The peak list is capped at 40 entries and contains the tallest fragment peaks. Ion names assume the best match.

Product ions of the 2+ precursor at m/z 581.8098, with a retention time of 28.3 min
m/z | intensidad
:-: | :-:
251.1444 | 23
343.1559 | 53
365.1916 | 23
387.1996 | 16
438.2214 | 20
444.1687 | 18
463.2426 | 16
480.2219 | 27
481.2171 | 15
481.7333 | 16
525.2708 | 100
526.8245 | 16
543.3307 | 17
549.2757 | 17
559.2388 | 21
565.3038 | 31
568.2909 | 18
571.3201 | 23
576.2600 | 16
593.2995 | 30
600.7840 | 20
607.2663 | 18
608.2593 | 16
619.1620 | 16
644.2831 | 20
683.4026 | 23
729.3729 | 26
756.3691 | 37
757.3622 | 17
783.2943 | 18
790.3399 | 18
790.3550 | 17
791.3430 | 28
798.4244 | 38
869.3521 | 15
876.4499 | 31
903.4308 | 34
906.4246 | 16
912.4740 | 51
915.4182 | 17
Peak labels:
y5 683.4026
y6 +D 798.4244
y7 +N 912.4740
y8(2+) +H 525.2708
b2 +LH 251.1444
b3 +N 365.1916
b4 +D 480.2219
b5 +L 593.2995
b6 +Y 756.3691
b7 +F 903.4308
a5 565.3038
int(NDL) 343.1559
Proposed peptides: {"LHNDLYFIK": "99%"}
Mods: none
Theoretical neutral mass: 1161.6182 Da
Mass error: -11.3 ppm
Share of listed intensity explained: 47%
Bonds covered: 7 of 8
Residues whose order the peaks leave open: I8-K9

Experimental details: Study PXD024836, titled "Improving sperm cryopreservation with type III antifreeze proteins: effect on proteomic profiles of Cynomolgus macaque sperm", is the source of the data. The study asks how antifreeze protein III (AFP III) protects cynomolgus macaque sperm during cryopreservation. Sperm proteomes of three groups were compared: fresh sperm, sperm frozen-thawed without AFP III, and sperm frozen-thawed with 0.1 µg/ml AFP III. Recorded for this sample: organism: Macaca fascicularis; material: sperm. Cleaved with trypsin. Mass spectrometer: timsTOF Pro.